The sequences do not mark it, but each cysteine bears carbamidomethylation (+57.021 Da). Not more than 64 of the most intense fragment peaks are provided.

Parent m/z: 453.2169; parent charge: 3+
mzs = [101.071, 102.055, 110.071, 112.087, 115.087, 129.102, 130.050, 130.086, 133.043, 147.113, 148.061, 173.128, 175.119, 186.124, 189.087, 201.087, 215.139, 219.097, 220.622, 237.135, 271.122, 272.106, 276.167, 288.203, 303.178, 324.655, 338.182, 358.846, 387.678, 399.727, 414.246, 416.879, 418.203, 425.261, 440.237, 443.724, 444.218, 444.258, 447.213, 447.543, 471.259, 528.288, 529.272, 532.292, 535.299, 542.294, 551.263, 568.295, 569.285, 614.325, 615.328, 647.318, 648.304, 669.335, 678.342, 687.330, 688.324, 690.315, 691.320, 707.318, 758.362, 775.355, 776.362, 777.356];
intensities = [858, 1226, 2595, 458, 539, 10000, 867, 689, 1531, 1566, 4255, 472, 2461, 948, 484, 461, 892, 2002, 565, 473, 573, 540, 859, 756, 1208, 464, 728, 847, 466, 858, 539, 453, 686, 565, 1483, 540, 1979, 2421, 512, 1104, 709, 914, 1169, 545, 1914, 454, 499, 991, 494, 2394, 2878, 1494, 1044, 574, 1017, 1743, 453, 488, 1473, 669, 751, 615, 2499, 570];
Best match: RVTGN(deam)CTQHQR
Estimated confidence: fair, 75%
Other candidates: RVTGNCTQ(deam)HQR (speculative, 10%)
Measured neutral mass: 1356.629 Da
Marked peaks for the first candidate: 110.071 -> imm H, 175.119 -> y1, 133.043 -> imm C(cam), 440.237 -> y3, 303.178 -> y2, 529.272 -> b5, 447.543 -> prec-NH3+++, 568.295 -> y4, 101.071 -> imm Q, 220.622 -> y3++, 414.246 -> b4, 447.213 -> prec-H2O+++, 551.263 -> y4-NH3, 112.087 -> imm R-NH3

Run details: enzyme=trypsin. Fragmentation: HCD; instrument: Orbitrap Exploris 480.